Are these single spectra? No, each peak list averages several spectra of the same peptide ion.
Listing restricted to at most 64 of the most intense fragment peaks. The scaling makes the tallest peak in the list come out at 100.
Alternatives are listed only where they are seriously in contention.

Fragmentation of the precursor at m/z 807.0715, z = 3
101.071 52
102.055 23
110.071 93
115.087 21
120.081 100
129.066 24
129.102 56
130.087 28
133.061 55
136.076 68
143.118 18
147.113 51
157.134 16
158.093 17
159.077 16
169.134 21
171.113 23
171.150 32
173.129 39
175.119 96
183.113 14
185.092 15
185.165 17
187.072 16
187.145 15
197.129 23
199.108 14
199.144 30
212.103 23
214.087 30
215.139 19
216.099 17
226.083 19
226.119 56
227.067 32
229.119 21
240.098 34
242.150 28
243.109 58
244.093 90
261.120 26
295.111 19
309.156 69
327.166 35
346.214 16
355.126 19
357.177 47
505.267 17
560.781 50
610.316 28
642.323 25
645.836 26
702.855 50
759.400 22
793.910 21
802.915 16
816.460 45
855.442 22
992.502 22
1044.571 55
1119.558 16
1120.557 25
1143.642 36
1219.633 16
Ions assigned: y1 +N 133.061 | y2 +Q 261.120 | b2 +LQ 242.150 | b7 855.442 | b8 +H 992.502 | b9 +Q 1120.557 | b9 2+ 560.781 | b10 +V 1219.633 | b10 2+ 610.316 | b11 2+ +A 645.836 | b12 2+ +N 702.855 | b13 2+ +L 759.400 | b14 2+ +S 802.915 | y2-H2O 243.109 | y2-NH3 244.093 | b14-H2O 2+ 793.910 | internal PQT-H2O 309.156 | internal PQT 327.166 | internal VEQ 357.177 | immonium Q 101.071 | immonium E 102.055 | immonium H 110.071 | immonium F 120.081
Proposed sequence: LQEHFTVHQVANLSPQTVEQN
How sure: 99%
Close rivals: none in contention
Cleavages seen: 11 of 20

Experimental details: Sample origin: Escherichia coli. Peptide fragmentation: HCD.